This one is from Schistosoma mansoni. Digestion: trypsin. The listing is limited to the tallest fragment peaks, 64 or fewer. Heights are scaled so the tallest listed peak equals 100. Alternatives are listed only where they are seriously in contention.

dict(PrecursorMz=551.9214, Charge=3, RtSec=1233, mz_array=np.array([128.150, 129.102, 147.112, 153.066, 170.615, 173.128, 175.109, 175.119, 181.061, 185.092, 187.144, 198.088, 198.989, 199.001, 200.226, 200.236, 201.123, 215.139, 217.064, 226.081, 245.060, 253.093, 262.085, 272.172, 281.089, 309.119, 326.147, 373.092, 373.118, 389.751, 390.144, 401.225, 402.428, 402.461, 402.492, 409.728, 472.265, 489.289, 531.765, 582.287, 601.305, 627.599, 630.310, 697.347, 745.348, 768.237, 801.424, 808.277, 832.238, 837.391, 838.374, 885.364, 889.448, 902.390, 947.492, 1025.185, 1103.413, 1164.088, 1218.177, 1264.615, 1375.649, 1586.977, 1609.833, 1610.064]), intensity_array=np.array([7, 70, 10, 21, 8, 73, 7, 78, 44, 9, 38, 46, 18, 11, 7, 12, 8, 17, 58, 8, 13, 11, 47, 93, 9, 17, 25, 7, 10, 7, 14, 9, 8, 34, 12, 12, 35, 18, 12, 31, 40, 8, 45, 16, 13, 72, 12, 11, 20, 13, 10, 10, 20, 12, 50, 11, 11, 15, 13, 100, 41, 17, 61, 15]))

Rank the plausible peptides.
M[Oxidation]NQTTDESLEASRR (0.99)

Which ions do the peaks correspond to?
y11 = 1264.615, y1 = 175.119, y8 = 947.492, b2 = 262.085, b2-CH4SO = 198.088, y12-NH3 = 1375.649, y5-NH3 = 601.305, y4-NH3 = 472.265, y10 2+ = 582.287, b3-CH4SO = 326.147, y4 = 489.289, b3 = 390.144, b2-NH3 = 245.060, y13-NH3 2+ = 745.348, y9 2+ = 531.765, y7-NH3 = 801.424, y7 2+ = 409.728, b3-NH3 = 373.118, y3-NH3 = 401.225

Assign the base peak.
Ion: y11. m/z: 1264.615. Corresponds to the last 11 residues (TTDESLEASRR), charge 1+.

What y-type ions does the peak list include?
y1, y4, y7, y8, y9, y10 and y11.